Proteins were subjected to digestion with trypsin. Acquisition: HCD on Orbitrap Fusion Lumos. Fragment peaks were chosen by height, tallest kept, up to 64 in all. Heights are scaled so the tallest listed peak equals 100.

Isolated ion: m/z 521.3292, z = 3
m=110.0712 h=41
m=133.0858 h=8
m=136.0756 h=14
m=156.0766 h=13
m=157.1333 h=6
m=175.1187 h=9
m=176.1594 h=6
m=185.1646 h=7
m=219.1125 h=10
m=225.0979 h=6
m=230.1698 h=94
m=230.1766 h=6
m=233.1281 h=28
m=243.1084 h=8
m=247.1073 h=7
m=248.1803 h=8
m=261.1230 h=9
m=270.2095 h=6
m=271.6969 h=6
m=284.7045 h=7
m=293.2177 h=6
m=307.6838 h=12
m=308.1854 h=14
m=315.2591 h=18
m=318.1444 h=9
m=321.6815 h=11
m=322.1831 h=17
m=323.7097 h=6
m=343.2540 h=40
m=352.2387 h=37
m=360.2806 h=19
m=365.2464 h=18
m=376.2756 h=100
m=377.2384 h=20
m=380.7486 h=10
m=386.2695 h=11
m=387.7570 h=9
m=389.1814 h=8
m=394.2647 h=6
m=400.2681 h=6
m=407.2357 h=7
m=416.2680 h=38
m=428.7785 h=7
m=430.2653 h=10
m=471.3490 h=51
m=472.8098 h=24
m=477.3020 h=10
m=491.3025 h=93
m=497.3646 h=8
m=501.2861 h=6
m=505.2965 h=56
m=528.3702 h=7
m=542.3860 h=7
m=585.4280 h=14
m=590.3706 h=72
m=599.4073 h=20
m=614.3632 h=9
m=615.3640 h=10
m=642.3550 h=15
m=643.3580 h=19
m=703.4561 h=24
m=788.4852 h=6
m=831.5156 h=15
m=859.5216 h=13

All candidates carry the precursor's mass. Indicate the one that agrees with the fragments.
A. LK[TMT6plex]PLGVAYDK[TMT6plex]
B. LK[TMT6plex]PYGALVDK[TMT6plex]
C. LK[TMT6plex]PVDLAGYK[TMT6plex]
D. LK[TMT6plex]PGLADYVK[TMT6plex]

B. Match counts for b and y ions: 4 for A, 10 for B, 3 for C and 3 for D.

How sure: almost certain
Fragment assignments: 376.2756: y1; 491.3025: y2; 590.3706: y3; 703.4561: y4; 831.5156: y6; 471.3490: b2; 284.7045: b3++; 788.4852: b5; 859.5216: b6; 430.2653: b6++; 318.1444: int. PYG; 389.1814: int. PYGA; 136.0756: imm Y; 230.1698: intact tag